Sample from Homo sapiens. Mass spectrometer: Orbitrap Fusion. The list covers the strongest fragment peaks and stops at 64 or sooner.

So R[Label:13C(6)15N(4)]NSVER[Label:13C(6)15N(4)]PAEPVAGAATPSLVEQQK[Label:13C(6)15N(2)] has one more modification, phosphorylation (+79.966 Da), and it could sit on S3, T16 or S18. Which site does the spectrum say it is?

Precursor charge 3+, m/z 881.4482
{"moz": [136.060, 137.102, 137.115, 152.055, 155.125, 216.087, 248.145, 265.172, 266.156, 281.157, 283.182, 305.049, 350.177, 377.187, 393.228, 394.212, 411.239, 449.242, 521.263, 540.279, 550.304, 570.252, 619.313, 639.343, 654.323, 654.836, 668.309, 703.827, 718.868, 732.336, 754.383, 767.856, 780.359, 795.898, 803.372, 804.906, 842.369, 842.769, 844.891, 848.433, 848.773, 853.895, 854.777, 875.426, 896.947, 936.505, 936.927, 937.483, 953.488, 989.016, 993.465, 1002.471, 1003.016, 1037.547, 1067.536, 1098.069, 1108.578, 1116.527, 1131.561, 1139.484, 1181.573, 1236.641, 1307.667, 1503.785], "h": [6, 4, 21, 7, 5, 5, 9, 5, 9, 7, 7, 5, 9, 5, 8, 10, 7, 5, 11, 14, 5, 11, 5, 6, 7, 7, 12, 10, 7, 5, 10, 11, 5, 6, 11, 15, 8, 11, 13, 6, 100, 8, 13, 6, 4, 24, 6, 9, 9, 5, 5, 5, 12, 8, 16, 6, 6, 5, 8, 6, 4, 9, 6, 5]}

Judged by b9^2 at 570.252, b11^2 at 668.309 and b14^2 at 767.856, the fit is to S3 and not to T16. Agreement with b9^2 at 570.252, b11^2 at 668.309 and y8 at 936.505 is found for S3 but not for S18. The site is S3, that is, R[Label:13C(6)15N(4)]NS[Phospho]VER[Label:13C(6)15N(4)]PAEPVAGAATPSLVEQQK[Label:13C(6)15N(2)].

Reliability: near certain, 99%
Identified fragments: y1-18 (137.115) | y1 (155.125) | y2-18 (265.172) | y2-17 (266.156) | b2 (281.157) | y2 (283.182) | b3-98 (350.177) | y3-18 (393.228) | y3-17 (394.212) | y3 (411.239) | b4-98 (449.242) | b9-98^2 (521.263) | y4 (540.279) | b9^2 (570.252) | b11-98^2 (619.313) | y5 (639.343) | b12-98^2 (654.836) | b11^2 (668.309) | b12^2 (703.827) | b14-98^2 (718.868) | b13^2 (732.336) | b15-98^2 (754.383) | b14^2 (767.856) | b15^2 (803.372) | b16-98^2 (804.906) | b6 (842.369) | b16-18^2 (844.891) | prec-98^3 (848.773) | b16^2 (853.895) | prec-18^3 (875.426) | b18-98^2 (896.947) | y8 (936.505) | b18-18^2 (936.927) | b19-98^2 (953.488) | b19-18^2 (993.465) | b19^2 (1002.471) | b20-98^2 (1003.016) | y9 (1037.547) | b21-98^2 (1067.536) | y21^2 (1098.069) | y10 (1108.578) | b21^2 (1116.527) | b22-98^2 (1131.561) | b9 (1139.484) | y22^2 (1181.573) | y12 (1236.641) | y13 (1307.667) | y15 (1503.785)